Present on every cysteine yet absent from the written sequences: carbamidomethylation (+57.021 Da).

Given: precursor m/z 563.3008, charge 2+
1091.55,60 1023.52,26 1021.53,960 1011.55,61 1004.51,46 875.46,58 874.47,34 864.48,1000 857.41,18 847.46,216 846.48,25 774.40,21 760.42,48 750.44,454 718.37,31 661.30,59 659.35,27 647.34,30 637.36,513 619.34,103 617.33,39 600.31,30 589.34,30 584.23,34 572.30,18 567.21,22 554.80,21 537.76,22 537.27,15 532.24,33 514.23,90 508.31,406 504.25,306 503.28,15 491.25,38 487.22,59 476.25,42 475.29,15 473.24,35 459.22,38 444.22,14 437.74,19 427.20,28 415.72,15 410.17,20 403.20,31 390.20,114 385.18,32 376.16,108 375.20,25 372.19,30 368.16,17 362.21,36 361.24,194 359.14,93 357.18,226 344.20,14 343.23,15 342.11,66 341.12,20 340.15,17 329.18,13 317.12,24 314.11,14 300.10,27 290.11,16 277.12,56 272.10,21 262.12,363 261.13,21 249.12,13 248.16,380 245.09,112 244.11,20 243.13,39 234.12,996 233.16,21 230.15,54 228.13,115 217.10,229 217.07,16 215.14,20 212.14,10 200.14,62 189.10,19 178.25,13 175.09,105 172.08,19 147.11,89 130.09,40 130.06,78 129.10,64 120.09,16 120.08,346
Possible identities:
#1 NFNIEFITK | 99%
From protein: DNA-directed RNA polymerase subunit epsilon (rpoY, Q931U1)
Protein's organism: Staphylococcus aureus
Observed mass: 1124.587 Da
Residues the ladder does not order: none
Fragment annotation: 120.08: imm(F), 129.10: y1-H2O+, 130.09: y1-NH3+, 147.11: y1+, 200.14: int NI-CO, 215.14: int IT, 228.13: int NI, 230.15: y2-H2O+, 234.12: a2+, 243.13: int IE, 244.11: b2-H2O+, 245.09: b2-NH3+, 248.16: y2+, 249.12: int EF-CO, 262.12: b2+, 277.12: int EF, 343.23: y3-H2O+, 344.20: int FIT-H2O, 357.18: int NIE, 359.14: b3-NH3+, 361.24: y3+, 362.21: int FIT, 372.19: int IEF-H2O, 375.20: int FNI, 376.16: b3+, 390.20: int IEF, 491.25: int EFIT, 504.25: int FNIE, 508.31: y4+, 619.34: y5-H2O+, 637.36: y5+, 750.44: y6+, 846.48: y7-H2O+, 847.46: y7-NH3+, 864.48: y7+, 1011.55: y8+

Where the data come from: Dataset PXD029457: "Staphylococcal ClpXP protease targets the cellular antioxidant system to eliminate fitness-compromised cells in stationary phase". Species sampled: Staphylococcus aureus. The digestion used trypsin. Which instrument? Orbitrap Fusion Lumos.